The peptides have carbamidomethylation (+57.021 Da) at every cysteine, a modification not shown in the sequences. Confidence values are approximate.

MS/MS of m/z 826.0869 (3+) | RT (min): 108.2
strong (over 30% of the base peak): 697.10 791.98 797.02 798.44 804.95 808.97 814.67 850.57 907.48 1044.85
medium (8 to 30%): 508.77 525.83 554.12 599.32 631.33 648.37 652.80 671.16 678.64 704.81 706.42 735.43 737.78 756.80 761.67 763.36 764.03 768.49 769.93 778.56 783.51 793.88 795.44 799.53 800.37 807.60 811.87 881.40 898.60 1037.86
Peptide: SGEN(+0.98)FKLLYDLADQLHAAVGASR (65%); alternatively SGENFKLLYDLADQ(+0.98)LHAAVGASR (5%); alternatively anything else (30%)
Positional isomers that this scan does not fully resolve.
Measured neutral mass: 2475.239 Da
Identified fragments, assuming the first:
m/z 631.33: y7
m/z 768.49: y8
m/z 881.40: y9
m/z 793.88: y15^2+
m/z 850.57: y16^2+
m/z 907.48: y17^2+
m/z 1044.85: y19^2+
m/z 697.10: y19^3+
m/z 798.44: b14^2+

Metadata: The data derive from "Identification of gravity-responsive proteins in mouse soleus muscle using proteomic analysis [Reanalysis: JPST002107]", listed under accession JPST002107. This sample is of Mus musculus origin. Digestion: trypsin. Fragment spectra were generated by CID and measured on LTQ Orbitrap Elite. Fragment masses are of low resolution, good to about 0.5 m/z.